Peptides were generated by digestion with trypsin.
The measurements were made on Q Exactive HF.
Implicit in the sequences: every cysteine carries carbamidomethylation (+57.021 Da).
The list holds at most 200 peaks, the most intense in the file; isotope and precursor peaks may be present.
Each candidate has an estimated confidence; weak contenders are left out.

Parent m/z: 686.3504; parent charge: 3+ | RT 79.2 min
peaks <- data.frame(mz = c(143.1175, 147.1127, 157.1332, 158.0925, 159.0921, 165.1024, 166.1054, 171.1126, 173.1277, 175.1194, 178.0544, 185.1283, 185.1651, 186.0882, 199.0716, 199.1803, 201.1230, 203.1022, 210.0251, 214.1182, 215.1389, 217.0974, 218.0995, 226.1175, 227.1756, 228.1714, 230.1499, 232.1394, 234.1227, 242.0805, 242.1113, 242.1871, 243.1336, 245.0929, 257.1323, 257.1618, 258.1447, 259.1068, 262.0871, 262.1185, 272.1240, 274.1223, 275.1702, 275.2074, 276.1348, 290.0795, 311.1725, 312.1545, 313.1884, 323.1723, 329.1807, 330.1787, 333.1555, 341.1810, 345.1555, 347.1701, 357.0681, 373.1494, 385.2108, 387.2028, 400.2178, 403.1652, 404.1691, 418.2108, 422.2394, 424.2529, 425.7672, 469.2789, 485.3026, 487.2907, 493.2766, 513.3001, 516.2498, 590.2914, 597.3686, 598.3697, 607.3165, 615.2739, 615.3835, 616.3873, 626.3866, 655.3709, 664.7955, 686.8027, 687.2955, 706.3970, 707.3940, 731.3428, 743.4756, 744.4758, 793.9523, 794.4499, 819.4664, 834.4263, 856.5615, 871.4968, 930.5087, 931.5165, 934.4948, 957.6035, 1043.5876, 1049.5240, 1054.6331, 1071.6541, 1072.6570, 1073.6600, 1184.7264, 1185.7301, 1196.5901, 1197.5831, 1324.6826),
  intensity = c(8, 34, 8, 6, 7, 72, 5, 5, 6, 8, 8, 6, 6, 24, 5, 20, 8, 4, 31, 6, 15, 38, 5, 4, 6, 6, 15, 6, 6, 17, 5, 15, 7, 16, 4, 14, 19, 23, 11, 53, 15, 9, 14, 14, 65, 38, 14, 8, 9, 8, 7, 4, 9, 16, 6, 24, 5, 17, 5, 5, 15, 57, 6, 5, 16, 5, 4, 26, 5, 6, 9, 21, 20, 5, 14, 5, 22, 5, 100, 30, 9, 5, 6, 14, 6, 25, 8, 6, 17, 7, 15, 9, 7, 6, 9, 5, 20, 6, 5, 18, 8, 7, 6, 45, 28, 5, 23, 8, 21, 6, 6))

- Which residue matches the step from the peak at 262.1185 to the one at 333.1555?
  The step is 71.0370; alanine (A) has residue mass 71.0371 and matches it.

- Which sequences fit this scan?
  FNAGIETKFDDIVNAFQK
Estimated confidence: confident

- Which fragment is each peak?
  147.1127: y1
234.1227: a2
245.0929: b2-NH3
257.1618: y2-H2O
258.1447: y2-NH3
262.1185: b2
275.1702: y2
333.1555: b3
347.1701: int. AFQ
373.1494: b4-NH3
422.2394: y3
493.2766: y4
590.2914: y5-NH3
607.3165: y5
615.2739: b6-NH3
706.3970: y6
707.3940: y6 13C
819.4664: y7
834.4263: y14^2
934.4948: y8
1049.5240: y9
1196.5901: y10
1197.5831: y10 13C
1324.6826: y11

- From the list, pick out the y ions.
  y1, y2, y3, y4, y5, y6, y7, y8, y9, y10, y11 and y14.